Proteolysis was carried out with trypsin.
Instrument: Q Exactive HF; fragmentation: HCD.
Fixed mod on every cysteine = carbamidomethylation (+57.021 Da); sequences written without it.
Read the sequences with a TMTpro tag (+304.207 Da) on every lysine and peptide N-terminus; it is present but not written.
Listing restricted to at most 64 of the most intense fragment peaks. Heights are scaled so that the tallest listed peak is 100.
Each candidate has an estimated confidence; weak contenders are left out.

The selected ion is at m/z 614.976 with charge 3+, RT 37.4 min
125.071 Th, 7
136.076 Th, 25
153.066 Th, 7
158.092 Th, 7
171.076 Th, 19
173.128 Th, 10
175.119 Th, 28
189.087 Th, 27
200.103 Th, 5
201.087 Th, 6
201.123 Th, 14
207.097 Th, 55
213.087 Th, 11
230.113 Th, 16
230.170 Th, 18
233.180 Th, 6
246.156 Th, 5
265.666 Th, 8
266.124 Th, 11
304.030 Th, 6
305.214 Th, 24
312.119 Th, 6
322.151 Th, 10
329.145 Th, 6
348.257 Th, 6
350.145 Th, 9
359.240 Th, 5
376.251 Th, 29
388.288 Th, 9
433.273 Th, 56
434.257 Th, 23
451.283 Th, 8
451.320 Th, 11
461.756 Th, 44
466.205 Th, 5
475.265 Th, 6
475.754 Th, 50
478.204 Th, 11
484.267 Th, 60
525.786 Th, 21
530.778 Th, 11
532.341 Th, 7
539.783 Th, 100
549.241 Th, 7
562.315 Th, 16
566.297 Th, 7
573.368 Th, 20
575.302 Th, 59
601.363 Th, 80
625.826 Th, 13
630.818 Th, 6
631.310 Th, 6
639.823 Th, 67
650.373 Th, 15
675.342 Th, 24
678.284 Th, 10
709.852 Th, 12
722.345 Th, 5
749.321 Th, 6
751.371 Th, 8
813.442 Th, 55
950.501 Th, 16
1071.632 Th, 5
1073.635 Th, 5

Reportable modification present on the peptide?
The answer is no.

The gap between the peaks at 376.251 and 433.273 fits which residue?
The spacing of 57.022 matches glycine (G), whose residue mass is 57.021.

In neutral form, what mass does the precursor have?
1841.906 Da = 3 × (m/z − 1.00728).

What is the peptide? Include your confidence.
AGPAPDHQAEASTVTS, very high

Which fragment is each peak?
173.13 -> internal TV-CO, 189.09 -> y2-H2O, 200.10 -> internal QA, 201.09 -> internal AE, 201.12 -> internal TV, 207.10 -> y2, 213.09 -> internal PD, 266.12 -> internal HQ, 305.21 -> tag ion, 329.15 -> internal QAE, 348.26 -> a1, 350.15 -> internal PDH, 376.25 -> b1, 433.27 -> b2, 466.21 -> internal HQAE, 475.75 -> b7^2, 478.20 -> internal PDHQ, 530.78 -> b8-H2O^2, 539.78 -> b8^2, 549.24 -> internal PDHQA, 566.30 -> b9-H2O^2, 573.37 -> a4, 575.30 -> b9^2, 601.36 -> b4, 630.82 -> b10-H2O^2, 631.31 -> b10-NH3^2, 639.82 -> b10^2, 675.34 -> b11^2, 678.28 -> internal PDHQAE, 709.85 -> b12-H2O^2, 813.44 -> b6, 950.50 -> b7

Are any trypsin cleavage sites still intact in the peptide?
Count: 0.

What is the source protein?
Kininogen 1 (Kng2, Q5PQU1), residues 415 to 430.

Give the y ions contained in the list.
y2.